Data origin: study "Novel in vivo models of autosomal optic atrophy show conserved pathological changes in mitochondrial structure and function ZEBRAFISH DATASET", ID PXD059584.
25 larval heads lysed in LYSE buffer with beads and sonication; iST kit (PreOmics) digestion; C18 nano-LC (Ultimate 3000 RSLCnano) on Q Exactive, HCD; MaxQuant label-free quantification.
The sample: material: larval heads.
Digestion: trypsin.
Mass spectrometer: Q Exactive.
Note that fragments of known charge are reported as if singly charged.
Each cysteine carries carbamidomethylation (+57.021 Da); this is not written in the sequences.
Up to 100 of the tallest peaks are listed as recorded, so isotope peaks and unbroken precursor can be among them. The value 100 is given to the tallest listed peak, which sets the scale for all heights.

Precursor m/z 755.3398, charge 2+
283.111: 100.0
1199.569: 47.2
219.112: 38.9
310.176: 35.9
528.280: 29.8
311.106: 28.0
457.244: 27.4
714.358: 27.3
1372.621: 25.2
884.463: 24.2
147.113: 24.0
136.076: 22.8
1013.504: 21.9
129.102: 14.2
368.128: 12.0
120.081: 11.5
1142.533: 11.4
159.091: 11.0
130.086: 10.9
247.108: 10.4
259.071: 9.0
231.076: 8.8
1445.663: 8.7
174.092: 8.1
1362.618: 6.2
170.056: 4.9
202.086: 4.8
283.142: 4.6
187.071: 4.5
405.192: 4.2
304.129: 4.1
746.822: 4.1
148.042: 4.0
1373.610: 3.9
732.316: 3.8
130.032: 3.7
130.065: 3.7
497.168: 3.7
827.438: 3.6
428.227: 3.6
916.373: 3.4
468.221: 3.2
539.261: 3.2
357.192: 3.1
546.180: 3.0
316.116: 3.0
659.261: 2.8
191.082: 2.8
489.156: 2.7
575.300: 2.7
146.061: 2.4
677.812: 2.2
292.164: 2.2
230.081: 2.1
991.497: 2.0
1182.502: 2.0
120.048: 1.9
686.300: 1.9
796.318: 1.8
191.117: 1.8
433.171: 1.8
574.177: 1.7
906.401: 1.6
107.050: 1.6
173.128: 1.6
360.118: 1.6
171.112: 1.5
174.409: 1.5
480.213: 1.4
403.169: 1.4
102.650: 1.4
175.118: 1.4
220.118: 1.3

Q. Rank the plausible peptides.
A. M[+15.9949]YGEEGLWAFYK
How sure: 99%

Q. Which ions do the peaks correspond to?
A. 120.05 [a1], 120.08 [immonium F], 129.10 [y1-H2O], 130.09 [y1-NH3], 136.08 [immonium Y], 147.11 [y1], 159.09 [immonium W], 171.11 [int. GL], 187.07 [int. GE], 191.12 [int. AF-CO], 219.11 [int. AF], 220.12 [int. AF 13C], 247.11 [b2-CH4SO], 283.11 [a2], 292.16 [y2-H2O], 304.13 [b3-CH4SO], 310.18 [y2], 311.11 [b2], 316.12 [int. GEE], 357.19 [int. GLW], 368.13 [b3], 405.19 [int. WAF], 428.23 [int. GLWA], 433.17 [b4-CH4SO], 457.24 [y3], 497.17 [b4], 528.28 [y4], 714.36 [y5], 732.32 [b7-CH4SO], 746.82 [prec-NH3 2+], 796.32 [b7], 827.44 [y6], 884.46 [y7], 1013.50 [y8], 1142.53 [y9], 1182.50 [b10-H2O], 1199.57 [y10], 1362.62 [y11]